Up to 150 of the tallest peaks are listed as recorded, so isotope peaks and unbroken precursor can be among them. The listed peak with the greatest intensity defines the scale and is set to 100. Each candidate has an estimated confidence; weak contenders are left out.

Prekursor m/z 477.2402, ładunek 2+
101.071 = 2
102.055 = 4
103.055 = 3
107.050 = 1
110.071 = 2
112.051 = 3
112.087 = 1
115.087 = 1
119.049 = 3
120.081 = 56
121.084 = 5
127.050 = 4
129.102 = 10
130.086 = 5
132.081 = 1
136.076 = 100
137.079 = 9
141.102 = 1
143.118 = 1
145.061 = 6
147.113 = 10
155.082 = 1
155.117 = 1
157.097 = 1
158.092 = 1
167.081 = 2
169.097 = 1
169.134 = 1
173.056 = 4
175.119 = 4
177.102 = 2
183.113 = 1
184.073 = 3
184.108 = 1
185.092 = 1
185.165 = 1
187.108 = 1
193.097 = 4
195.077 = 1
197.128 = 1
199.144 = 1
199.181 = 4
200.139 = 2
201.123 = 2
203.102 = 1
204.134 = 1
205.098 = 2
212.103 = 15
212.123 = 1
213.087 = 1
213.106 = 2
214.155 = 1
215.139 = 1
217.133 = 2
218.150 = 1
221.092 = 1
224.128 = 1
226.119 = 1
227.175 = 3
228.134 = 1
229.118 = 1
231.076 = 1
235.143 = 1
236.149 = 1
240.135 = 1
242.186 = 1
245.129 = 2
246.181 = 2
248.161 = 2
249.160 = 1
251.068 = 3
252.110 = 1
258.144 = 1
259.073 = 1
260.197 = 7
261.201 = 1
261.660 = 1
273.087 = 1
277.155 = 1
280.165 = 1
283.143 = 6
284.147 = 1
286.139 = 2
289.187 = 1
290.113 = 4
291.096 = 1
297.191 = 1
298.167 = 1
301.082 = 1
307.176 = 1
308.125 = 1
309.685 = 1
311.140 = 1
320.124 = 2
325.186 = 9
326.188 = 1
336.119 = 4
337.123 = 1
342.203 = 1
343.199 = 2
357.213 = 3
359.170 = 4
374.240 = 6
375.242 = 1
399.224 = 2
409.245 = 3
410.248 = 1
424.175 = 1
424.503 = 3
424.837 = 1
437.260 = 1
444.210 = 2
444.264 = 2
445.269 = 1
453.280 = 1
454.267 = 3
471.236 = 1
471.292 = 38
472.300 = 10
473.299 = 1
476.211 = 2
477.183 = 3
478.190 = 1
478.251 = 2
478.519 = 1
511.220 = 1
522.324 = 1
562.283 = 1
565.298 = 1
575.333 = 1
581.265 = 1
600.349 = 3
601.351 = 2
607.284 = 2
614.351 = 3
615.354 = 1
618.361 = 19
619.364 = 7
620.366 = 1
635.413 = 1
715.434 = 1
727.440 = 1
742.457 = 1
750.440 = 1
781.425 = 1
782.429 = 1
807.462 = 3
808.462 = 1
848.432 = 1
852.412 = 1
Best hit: DGYFPNLK - near certain, 99%
Mods: none
Theoretical neutral mass: 952.4654 Da
Error: +0.4 ppm
Explained intensity: 71%
Bond coverage: 6 of 7
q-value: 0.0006
Source protein: Uncharacterized protein (D9Q98_005517, A0A9D4TMC9)
Precursor neutral mass: 952.466 Da
Fragment assignments:
147.113: y1
260.197: y2
374.240: y3
471.292: y4
618.361: y5
309.685: y5 2+
781.425: y6
173.056: b2
336.119: b3
129.102: y1-H2O
130.086: y1-NH3
242.186: y2-H2O
357.213: y3-NH3
453.280: y4-H2O
454.267: y4-NH3
145.061: a2
308.125: a3
184.108: int PN-CO
193.097: int GY-CO
200.139: int NL-CO
212.103: int PN
217.133: int FP-CO
221.092: int GY
228.134: int NL
245.129: int FP
283.143: int YF-CO
311.140: int YF
325.186: int PNL
359.170: int FPN
120.081: immonium F
136.076: immonium Y
121.084: immonium F M+1
137.079: immonium Y M+1
213.106: int PN M+1
261.201: y2 M+1
284.147: int YF-CO M+1
326.188: int PNL M+1
337.123: b3 M+1
375.242: y3 M+1
472.300: y4 M+1
473.299: y4 M+2
619.364: y5 M+1
620.366: y5 M+2
782.429: y6 M+1
Likely also present: FGDIIYVK [z=2] - b2 205.098, y2 246.181, b3 320.124, y3 409.245, y4 522.324, y5 635.413, y6 750.440, y7 807.462

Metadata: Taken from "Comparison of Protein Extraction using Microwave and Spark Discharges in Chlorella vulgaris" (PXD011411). Organism of origin: Chlorella vulgaris. Sample conditions: material: whole cells; treatment: spark discharge; extract: pellet; time: directly processed. The peptides come from proteins digested with trypsin. Measured on Q Exactive (HCD).